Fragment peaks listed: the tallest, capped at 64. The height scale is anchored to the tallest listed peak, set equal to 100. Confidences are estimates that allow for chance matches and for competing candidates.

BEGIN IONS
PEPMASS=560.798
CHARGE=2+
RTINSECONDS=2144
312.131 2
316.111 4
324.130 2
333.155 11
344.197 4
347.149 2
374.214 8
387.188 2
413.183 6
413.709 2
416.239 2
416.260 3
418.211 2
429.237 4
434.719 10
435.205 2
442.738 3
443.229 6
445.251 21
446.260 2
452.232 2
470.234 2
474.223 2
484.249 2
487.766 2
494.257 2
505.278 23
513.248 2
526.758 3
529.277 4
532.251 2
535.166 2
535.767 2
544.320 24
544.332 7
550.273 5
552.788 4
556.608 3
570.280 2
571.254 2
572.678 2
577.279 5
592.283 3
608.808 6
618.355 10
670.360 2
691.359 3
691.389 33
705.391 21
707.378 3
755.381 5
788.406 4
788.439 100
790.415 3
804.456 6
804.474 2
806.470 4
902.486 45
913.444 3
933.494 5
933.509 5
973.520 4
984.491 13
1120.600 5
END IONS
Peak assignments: 788.439 is y7, 902.486 is y8, 691.389 is y6, 544.320 is y5, 445.251 is y4, 333.155 is b3, 374.214 is y3, 443.229 is y8-NH3 2+, 413.183 is b4-NH3, 577.279 is b5, 344.197 is int PFV, 973.520 is y9
Suggested sequence: FANPFVAAQR
Certainty: 0.99
Mods: none; Chemical formula: C52H77N15O13; Monoisotopic mass: 1119.5825 Da; Backbone bonds with an ion: 7 of 9; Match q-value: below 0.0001; Neutral mass: 1119.581 Da; Residues whose order the peaks leave open: A8-R10
Apparently also in the isolation window: GEEVSIPGFGK (2+, m/z 560.29): 316.111 is b3, 505.278 is y5, 705.391 is y7, 804.456 is y8, 933.509 is y9

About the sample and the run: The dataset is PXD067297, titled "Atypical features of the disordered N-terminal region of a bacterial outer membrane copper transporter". Organism of origin: Caulobacter vibrioides NA1000. Recorded for this sample: strain: NA1000; medium: PYE. Peptides were produced with trypsin as the protease. Spectrometer: timsTOF Pro.